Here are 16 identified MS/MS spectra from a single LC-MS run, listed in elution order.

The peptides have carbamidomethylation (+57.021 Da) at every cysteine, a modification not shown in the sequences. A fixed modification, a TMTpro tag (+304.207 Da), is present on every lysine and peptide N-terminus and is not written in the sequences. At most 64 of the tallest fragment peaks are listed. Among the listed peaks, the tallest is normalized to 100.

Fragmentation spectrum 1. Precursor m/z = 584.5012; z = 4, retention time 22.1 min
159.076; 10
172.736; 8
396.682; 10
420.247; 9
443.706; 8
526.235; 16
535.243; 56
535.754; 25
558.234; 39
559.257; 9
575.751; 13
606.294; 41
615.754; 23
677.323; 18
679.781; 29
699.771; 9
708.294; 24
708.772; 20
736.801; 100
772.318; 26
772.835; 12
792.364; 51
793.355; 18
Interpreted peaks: 443.71 y8++; 558.23 y11++ +GGD; 615.75 y12++ +D; 679.78 y14++ +GA; 708.29 y15++ +G; 736.80 y16++ +G; 772.32 y17++ +A; 420.25 b1+ +D; 606.29 b3+ +AD; 792.36 b5+ +AD; 699.77 y15-NH3++
Top hit: DADADAGGGADGGDGRGGHSCR (strong)
PTMs: only the fixed ones; Formula: C82[13C]7H140N32[15N]2O38S; Share of listed intensity explained: 63%; Observed mass: 2333.976 Da

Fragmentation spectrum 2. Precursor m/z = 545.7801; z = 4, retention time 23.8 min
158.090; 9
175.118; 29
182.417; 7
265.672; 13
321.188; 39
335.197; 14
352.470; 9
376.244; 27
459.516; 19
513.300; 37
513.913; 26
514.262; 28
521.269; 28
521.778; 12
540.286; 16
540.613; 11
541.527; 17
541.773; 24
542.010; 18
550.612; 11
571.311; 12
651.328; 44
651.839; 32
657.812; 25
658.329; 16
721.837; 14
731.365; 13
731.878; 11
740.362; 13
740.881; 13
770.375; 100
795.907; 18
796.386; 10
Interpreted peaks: 175.12 y1+ +R; 571.31 y5+; 521.27 y9++; 657.81 y12++ +ASD; 721.84 y13++ +Q; 770.38 y14++ +P; 513.91 y14+++; 376.24 b1+ +A; 513.30 b2+ +H; 321.19 b3++ +Q; 740.88 b11++; 158.09 y1-NH3+; 731.88 b11-H2O++; 796.39 b12-H2O++; 541.53 parent-NH3++++; 541.77 parent-NH3++++ iso1
Top hit: AHQPQASDANREPVAER (strong)
PTMs: only the fixed ones; Formula: C84[13C]7H147N29[15N]2O31; Share of listed intensity explained: 59%; Observed mass: 2179.091 Da

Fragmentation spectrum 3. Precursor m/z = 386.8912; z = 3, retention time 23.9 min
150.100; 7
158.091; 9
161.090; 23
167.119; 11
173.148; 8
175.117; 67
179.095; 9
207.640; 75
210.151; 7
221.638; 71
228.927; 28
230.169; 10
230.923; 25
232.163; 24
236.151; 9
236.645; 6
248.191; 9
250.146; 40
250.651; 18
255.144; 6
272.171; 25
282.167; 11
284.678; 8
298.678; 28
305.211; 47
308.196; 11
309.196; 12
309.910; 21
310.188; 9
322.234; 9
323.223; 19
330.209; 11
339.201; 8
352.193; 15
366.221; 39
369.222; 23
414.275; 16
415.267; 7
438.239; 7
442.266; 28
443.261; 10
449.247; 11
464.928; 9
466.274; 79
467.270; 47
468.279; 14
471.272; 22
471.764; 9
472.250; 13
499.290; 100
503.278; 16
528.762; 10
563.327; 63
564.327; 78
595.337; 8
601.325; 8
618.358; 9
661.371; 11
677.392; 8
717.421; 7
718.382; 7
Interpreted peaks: 175.12 y1+ +R; 272.17 y2+ +P; 369.22 y3+ +P; 466.27 y4+ +P; 563.33 y5+ +P; 282.17 y5++; 442.27 b1+ +H; 221.64 b1++; 499.29 b2+ +G; 250.15 b2++; 298.68 b3++ +P; 158.09 y1-NH3+; 255.14 y2-NH3+; 352.19 y3-NH3+; 449.25 y4-NH3+; 414.28 a1+; 305.21 tag ion
Top hit: HGPPPPPR (very strong)
PTMs: only the fixed ones; Formula: C47[13C]7H84N14[15N]2O12; Share of listed intensity explained: 47%; Observed mass: 1157.652 Da

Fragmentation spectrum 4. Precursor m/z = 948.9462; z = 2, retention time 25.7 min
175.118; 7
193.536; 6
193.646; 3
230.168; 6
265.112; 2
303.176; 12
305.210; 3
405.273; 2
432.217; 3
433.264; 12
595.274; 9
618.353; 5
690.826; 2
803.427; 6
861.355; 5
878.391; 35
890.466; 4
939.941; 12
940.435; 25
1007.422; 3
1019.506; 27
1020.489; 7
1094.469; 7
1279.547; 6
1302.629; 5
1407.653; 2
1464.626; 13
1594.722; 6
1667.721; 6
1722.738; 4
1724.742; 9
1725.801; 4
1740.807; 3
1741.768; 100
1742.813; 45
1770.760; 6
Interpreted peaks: 175.12 y1+ +R; 303.18 y2+ +Q; 432.22 y3+ +E; 595.27 y4+ +Y; 878.39 y7+ +PGE; 1007.42 y8+ +E; 1094.47 y9+ +S; 1279.55 y11+ +GQ; 1464.63 y13+ +GQ; 433.26 b1+ +Q; 618.35 b3+ +GQ; 803.43 b5+ +GQ; 890.47 b6+ +S; 1019.51 b7+ +E; 1302.63 b10+ +PGE; 1594.72 b12+ +YE; 405.27 a1+; 939.94 parent-H2O++; 940.44 parent-NH3++; 305.21 tag ion
Top hit: QGQGQSEPGEYEQR (very strong)
PTMs: only the fixed ones; Formula: C72[13C]7H122N22[15N]2O30; Share of listed intensity explained: 49%; Observed mass: 1895.878 Da

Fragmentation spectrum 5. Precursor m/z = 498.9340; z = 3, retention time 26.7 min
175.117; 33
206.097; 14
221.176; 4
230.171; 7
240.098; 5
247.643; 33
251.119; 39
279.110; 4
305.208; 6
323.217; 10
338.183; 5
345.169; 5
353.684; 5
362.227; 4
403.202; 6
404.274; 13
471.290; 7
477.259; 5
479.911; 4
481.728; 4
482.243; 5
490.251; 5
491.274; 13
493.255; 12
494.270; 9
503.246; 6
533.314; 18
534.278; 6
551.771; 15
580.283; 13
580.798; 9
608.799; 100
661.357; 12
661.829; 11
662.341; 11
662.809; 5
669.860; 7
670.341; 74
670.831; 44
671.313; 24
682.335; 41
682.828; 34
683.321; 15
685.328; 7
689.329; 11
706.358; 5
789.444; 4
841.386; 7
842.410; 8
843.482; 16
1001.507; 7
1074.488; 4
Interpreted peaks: 175.12 y1+ +R; 247.64 y3++ +YR; 706.36 y5+ +PD; 353.68 y5++; 404.27 b1+ +V; 533.31 b2+ +E; 789.44 b4+ +QQ; 1001.51 b6+ +PD; 477.26 y3-NH3+; 689.33 y5-NH3+; 345.17 y5-NH3++; 1074.49 y8-NH3+; 493.26 parent-NH3+++
Top hit: VEQQPDYRR (strong)
PTMs: only the fixed ones; Formula: C58[13C]7H104N18[15N]2O20; Share of listed intensity explained: 20%; Observed mass: 1493.780 Da

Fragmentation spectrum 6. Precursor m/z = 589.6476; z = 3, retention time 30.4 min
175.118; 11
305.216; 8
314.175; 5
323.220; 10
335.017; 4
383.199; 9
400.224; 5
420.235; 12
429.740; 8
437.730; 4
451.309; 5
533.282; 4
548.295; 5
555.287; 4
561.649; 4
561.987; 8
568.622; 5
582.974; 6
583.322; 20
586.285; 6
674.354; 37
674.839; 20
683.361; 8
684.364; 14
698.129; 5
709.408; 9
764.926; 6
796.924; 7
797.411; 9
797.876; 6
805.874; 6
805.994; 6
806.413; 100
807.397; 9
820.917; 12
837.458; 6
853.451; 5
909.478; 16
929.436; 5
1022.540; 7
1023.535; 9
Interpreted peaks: 175.12 y1+ +R; 400.22 y4+ +PAG; 909.48 y9+; 533.28 y10++ +R; 674.35 y14++; 420.24 b1+ +D; 548.30 b3+ +AG; 429.74 b6++ +GPR; 684.36 b11++; 796.92 b14++ +PAG; 383.20 y4-NH3+
Top hit: DAGGPRPESPVPAGR (strong)
PTMs: only the fixed ones; Formula: C69[13C]7H124N22[15N]2O24; Share of listed intensity explained: 29%; Observed mass: 1765.921 Da

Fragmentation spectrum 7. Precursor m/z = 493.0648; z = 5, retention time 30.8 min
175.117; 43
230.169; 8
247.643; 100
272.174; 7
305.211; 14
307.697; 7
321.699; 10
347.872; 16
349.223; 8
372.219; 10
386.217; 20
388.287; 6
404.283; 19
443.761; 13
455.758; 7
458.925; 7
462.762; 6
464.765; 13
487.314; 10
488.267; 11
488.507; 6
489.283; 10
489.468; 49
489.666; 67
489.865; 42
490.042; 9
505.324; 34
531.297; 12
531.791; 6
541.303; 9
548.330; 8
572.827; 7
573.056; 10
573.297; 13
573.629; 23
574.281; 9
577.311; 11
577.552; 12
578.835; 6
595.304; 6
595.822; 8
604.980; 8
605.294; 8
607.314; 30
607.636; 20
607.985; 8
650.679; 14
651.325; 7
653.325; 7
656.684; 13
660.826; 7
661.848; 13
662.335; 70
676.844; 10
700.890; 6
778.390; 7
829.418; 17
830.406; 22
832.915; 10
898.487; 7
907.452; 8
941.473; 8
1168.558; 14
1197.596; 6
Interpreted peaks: 175.12 y1+ +R; 247.64 y3++ +YR; 347.87 y5+++ +KD; 386.22 y6+++ +D; 573.63 y11+++; 607.31 y12+++ +T; 404.28 b1+ +V; 505.32 b2+ +T; 321.70 b3++ +H; 372.22 b4++ +T; 464.77 b6++ +GQ; 595.82 b8++ +VY; 656.68 b12+++; 487.31 b2-H2O+; 455.76 b6-H2O++; 489.47 parent-H2O^5; 489.67 parent-NH3^5; 778.39 DDKD internal; 305.21 tag ion; 489.87 parent-NH3^5 iso1
Top hit: VTHTGQVYDDKDYRR (very strong)
PTMs: only the fixed ones; Formula: C95[13C]14H171N27[15N]4O33; Share of listed intensity explained: 53%; Observed mass: 2460.288 Da

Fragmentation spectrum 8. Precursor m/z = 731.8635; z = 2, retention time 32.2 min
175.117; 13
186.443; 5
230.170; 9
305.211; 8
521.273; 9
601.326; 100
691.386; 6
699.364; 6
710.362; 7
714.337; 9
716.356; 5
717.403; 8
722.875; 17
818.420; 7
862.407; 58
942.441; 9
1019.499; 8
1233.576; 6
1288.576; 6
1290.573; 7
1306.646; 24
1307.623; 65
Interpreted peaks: 175.12 y1+ +R; 601.33 y5+; 716.36 y6+ +D; 942.44 y8+ +PE; 862.41 b5+; 722.88 parent-H2O++; 305.21 tag ion
Top hit: SEPEDPVTER (strong)
PTMs: only the fixed ones; Formula: C55[13C]7H100N14[15N]2O24; Share of listed intensity explained: 54%; Observed mass: 1461.712 Da

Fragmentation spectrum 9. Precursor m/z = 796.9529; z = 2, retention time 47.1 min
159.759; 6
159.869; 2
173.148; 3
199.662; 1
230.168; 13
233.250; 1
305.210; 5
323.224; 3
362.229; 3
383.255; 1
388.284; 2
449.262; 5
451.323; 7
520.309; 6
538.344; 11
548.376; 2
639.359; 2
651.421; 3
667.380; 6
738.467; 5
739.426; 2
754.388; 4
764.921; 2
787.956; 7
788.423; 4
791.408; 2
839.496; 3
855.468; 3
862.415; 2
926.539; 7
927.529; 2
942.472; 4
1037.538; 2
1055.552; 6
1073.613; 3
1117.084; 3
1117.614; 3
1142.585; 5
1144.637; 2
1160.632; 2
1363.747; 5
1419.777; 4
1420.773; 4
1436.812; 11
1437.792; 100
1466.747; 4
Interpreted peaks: 451.32 y1+ +K; 538.34 y2+ +S; 651.42 y3+ +I; 738.47 y4+ +S; 839.50 y5+ +T; 926.54 y6+ +S; 1073.61 y7+ +F; 1144.64 y8+ +A; 362.23 b1+ +G; 449.26 b2+ +S; 520.31 b3+ +A; 667.38 b4+ +F; 754.39 b5+ +S; 855.47 b6+ +T; 942.47 b7+ +S; 1055.55 b8+ +I; 1142.59 b9+ +S; 1037.54 b8-H2O+; 787.96 parent-H2O++; 788.42 parent-NH3++; 305.21 tag ion
Top hit: GSAFSTSISK (very strong)
PTMs: only the fixed ones; Formula: C58[13C]14H119N13[15N]4O22; Share of listed intensity explained: 36%; Observed mass: 1591.891 Da

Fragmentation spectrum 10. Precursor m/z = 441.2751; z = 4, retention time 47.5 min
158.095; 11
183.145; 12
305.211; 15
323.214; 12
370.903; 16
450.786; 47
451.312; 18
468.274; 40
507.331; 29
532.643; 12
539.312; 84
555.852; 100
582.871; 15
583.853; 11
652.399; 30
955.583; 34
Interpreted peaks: 451.31 y1+ +K; 450.79 y5++; 507.33 y6++ +L; 555.85 y7++ +P; 370.90 y7+++; 468.27 b1+ +Y; 539.31 b2+ +A; 652.40 b3+ +L; 305.21 tag ion
Top hit: YALPLVGHRK (very strong)
PTMs: only the fixed ones; Formula: C70[13C]14H138N18[15N]4O18; Share of listed intensity explained: 78%; Observed mass: 1761.071 Da

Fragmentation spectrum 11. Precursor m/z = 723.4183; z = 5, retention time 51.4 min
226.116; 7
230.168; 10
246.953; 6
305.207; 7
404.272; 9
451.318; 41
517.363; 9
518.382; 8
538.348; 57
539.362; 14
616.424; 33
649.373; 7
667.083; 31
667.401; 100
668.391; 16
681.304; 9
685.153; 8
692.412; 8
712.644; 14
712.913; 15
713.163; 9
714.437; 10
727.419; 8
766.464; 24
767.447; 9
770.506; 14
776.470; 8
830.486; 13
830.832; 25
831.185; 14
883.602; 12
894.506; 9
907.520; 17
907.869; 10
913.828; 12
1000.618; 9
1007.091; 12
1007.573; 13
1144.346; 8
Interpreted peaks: 451.32 y1+ +K; 538.35 y2+ +S; 667.40 y3+ +E; 766.46 y4+ +V; 894.51 y5+ +Q; 404.27 b1+ +V; 517.36 b2+ +L; 616.42 b3+ +V; 770.51 b5+ +PG; 883.60 b6+ +I; 727.42 b12++; 667.08 b14+++ +IK; 830.49 b19+++; 649.37 y3-H2O+; 226.12 PQ internal
Top hit: VLVPGIPGHHAAIKPAPPQTEQVESK (strong)
PTMs: only the fixed ones; Formula: C146[13C]21H273N37[15N]6O44; Share of listed intensity explained: 58%; Observed mass: 3612.055 Da

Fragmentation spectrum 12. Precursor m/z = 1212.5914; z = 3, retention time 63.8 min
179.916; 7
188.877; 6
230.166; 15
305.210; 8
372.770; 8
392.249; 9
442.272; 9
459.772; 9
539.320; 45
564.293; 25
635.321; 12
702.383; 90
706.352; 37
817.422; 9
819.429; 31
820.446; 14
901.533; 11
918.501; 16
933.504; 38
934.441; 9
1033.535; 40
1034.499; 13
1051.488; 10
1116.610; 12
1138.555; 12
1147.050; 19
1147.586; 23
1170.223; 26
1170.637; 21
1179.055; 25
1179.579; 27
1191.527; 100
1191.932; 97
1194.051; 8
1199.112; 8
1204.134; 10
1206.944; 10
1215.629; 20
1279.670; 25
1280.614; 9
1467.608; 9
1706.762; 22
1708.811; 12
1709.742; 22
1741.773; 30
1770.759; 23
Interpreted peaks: 442.27 y4+; 539.32 y5+ +P; 702.38 y6+ +Y; 817.42 y7+ +D; 1051.49 y9+ +FS; 1138.56 y10+ +S; 1770.76 y15+; 1179.06 y18++ +PGK; 392.25 b1+ +S; 564.29 b3+ +GD; 635.32 b4+ +A; 706.35 b5+ +A; 819.43 b6+ +I; 918.50 b7+ +V; 1033.54 b8+ +D; 1279.67 b10+ +M[+15.9949]V; 933.50 b13++ +PGK; 1034.50 y9-NH3+; 1706.76 y15-CH4SO+; 1206.94 parent-NH3+++; 305.21 tag ion
Top hit: SGDAAIVDM[+15.9949]VPGKPM[+15.9949]CVESFSDYPPLGR (strong)
PTMs: oxidation on M9 and oxidation on M15; Formula: C146[13C]14H253N35[15N]4O50S3; Share of listed intensity explained: 49%; Observed mass: 3634.752 Da

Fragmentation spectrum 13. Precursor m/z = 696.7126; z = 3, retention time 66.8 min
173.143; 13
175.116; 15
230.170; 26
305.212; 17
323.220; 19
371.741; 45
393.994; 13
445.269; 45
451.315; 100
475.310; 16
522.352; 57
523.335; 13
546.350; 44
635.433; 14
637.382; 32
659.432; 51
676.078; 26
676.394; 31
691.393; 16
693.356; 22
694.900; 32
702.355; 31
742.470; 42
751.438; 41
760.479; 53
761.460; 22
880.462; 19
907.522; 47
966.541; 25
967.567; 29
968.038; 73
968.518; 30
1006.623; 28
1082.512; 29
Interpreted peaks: 451.32 y1+ +K; 522.35 y2+ +A; 637.38 y3+ +D; 751.44 y4+ +N; 880.46 y5+ +E; 1082.51 y7+ +SD; 475.31 b2+ +GL; 546.35 b3+ +A; 659.43 b4+ +I; 760.48 b5+ +T; 1006.62 b7+ +FV; 742.47 b5-H2O+; 305.21 tag ion
Top hit: GLAITFVSDENDAK (very strong)
PTMs: only the fixed ones; Formula: C80[13C]14H152N18[15N]4O30; Share of listed intensity explained: 47%; Observed mass: 2087.116 Da

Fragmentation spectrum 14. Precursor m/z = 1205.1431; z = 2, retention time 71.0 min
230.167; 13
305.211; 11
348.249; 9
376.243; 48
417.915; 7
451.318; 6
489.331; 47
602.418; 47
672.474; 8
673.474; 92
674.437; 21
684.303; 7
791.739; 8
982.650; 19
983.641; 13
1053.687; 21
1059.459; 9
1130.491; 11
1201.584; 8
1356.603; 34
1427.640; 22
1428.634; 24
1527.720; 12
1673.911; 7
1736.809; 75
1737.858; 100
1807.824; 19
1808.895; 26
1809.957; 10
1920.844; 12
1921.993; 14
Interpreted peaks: 1059.46 y10+; 1130.49 y11+ +A; 1356.60 y13+ +PE; 1427.64 y14+ +A; 1736.81 y17+ +PLV; 376.24 b1+ +A; 489.33 b2+ +L; 602.42 b3+ +L; 982.65 b7+; 1053.69 b8+ +A; 348.25 a1+; 305.21 tag ion; 1428.63 y14+ iso1
Top hit: ALLAPLVAPEAGEAEPGSQER (strong)
PTMs: only the fixed ones; Formula: C99[13C]7H174N26[15N]2O35; Share of listed intensity explained: 50%; Observed mass: 2408.272 Da

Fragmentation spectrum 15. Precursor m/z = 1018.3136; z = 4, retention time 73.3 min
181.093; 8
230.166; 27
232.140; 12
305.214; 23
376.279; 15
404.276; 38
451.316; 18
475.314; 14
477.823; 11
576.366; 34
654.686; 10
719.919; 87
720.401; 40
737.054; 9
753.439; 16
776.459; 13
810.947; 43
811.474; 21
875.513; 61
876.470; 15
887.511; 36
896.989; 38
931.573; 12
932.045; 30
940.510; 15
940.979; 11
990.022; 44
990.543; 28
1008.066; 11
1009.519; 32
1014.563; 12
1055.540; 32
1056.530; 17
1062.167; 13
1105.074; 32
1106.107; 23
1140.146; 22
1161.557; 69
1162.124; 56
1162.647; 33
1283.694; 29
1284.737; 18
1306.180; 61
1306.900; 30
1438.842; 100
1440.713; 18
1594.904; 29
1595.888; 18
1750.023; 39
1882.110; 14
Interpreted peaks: 451.32 y1+ +K; 477.82 y3++ +AK; 1438.84 y7+; 719.92 y7++; 776.46 y8++ +I; 1750.02 y10+ +PT; 875.51 y10++; 932.05 y11++ +L; 1140.15 y15++; 404.28 b1+ +V; 475.31 b2+ +A; 576.37 b3+ +T; 887.51 b6+ +PVD; 753.44 b8++ +WK; 376.28 a1+; 305.21 tag ion
Top hit: VATPVDWKNGDSVMVLPTIPEEEAKK (strong)
PTMs: only the fixed ones; Formula: C159[13C]28H305N35[15N]8O53S; Share of listed intensity explained: 39%; Observed mass: 4069.225 Da

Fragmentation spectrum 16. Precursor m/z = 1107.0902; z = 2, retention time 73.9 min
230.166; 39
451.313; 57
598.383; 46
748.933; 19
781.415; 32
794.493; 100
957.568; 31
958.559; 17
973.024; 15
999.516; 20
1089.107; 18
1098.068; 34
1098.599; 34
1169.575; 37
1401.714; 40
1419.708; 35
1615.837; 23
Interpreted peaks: 451.31 y1+ +K; 598.38 y2+ +F; 957.57 y5+ +YPV; 781.42 b5+; 1169.58 b9+; 1419.71 b11+ +SY; 1615.84 b13+ +PV; 1098.60 parent-NH3++
Top hit: SGGFQSMGLSYPVFK (strong)
PTMs: only the fixed ones; Formula: C90[13C]14H159N19[15N]4O27S; Share of listed intensity explained: 49%; Observed mass: 2212.166 Da

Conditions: Species listed for the study: Homo sapiens and Bos taurus. Recorded for this sample: strain: Expi293; material: cell line tryptic peptides; treatment: Tris quench. The protease here was trypsin. The measurements used Orbitrap Ascend as the mass spectrometer and HCD for fragmentation.